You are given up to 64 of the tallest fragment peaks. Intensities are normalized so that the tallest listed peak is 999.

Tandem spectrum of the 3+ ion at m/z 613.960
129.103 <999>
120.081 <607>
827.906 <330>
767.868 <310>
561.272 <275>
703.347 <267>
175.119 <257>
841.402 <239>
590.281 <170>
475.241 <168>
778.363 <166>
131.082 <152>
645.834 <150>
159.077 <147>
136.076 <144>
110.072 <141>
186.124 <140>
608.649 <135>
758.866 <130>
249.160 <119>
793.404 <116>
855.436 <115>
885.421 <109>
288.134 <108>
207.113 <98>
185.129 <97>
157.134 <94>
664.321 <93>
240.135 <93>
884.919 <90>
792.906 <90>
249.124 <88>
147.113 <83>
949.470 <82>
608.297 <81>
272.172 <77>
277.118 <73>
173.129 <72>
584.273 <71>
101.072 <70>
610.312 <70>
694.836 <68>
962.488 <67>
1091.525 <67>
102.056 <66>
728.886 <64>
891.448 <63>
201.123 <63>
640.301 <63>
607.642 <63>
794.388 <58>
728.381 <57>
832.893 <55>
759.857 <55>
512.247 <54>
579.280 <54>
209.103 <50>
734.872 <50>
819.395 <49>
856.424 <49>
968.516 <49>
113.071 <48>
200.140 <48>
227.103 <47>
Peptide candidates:
- ASFEDAKEALNSC[Carbamidomethyl]NKR, 99%
Molecular formula: C75H122N24O28S
Explained intensity: 46%
Backbone bonds with an ion: 12 of 15
From protein: Nucleolin (NCL, P19338)
Precursor neutral mass: 1838.858 Da
Residues the ladder does not order: S12-K15
Matched peaks:
m/z 102.056: imm. E
m/z 120.081: imm. F
m/z 131.082: a2
m/z 159.077: b2
m/z 175.119: y1
m/z 288.134: b3-H2O
m/z 512.247: y13+++
m/z 561.272: y14+++
m/z 590.281: y15+++
m/z 610.312: y10++
m/z 645.834: y11++
m/z 664.321: y5
m/z 694.836: y12-NH3++
m/z 703.347: y12++
m/z 758.866: y13-H2O++
m/z 767.868: y13++
m/z 778.363: y6
m/z 832.893: y14-NH3++
m/z 841.402: y14++
m/z 884.919: y15++
m/z 885.421: y15++ isotope
m/z 891.448: y7
m/z 962.488: y8
m/z 1091.525: y9

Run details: The sample material stems from Homo sapiens. Sample conditions: strain: K562; material: nuclear fraction; extract: total protein; method: nanoLC-MS/MS Q Exactive Plus, data-dependent. Precursor fragmentation: HCD.